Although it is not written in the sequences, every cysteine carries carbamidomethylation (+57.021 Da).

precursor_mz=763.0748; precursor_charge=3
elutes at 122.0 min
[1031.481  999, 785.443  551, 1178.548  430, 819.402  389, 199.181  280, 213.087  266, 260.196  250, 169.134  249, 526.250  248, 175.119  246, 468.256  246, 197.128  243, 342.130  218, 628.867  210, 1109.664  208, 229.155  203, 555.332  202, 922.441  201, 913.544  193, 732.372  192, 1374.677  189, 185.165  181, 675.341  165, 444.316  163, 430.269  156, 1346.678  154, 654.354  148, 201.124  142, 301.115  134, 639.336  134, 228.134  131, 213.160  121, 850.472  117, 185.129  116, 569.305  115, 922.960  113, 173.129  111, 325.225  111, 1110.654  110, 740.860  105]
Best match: RVPDTYSPDFPVKPEDLAIK 0.99
PTMs: none | Error: +5.7 ppm | Explained intensity: 72% | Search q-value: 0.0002 | Species: Caenorhabditis elegans | Order not shown by the fragments: R1-D4, P8-D9, P11-V12, P14-D16, L17-A18, I19-K20
Annotation: 169.134 [int(VP-CO)]; 185.129 [int(LA)]; 197.128 [int(VP)]; 213.087 [int(PD)]; 260.196 [y2+]; 325.225 [int(PVK)]; 342.130 [int(PED)]; 444.316 [y4+]; 468.256 [b4+]; 526.250 [int(PEDLA)]; 555.332 [y10++]; 569.305 [b5+]; 628.867 [y11++]; 639.336 [int(PEDLAI)]; 732.372 [b6+]; 785.443 [y7+]; 819.402 [b7+]; 913.544 [y8+]; 922.441 [b16++]; 1031.481 [b9+]; 1109.664 [y10+]; 1178.548 [b10+]; 1346.678 [a12+]; 1374.677 [b12+]

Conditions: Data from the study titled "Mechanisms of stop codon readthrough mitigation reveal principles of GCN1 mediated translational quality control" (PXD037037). Species listed for the study: Caenorhabditis elegans and Homo sapiens. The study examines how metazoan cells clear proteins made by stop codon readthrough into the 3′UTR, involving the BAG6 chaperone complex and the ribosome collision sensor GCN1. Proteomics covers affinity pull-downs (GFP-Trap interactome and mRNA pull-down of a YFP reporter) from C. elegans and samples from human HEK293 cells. Digestion protease: trypsin. Fragmentation: HCD; instrument: Q Exactive HF.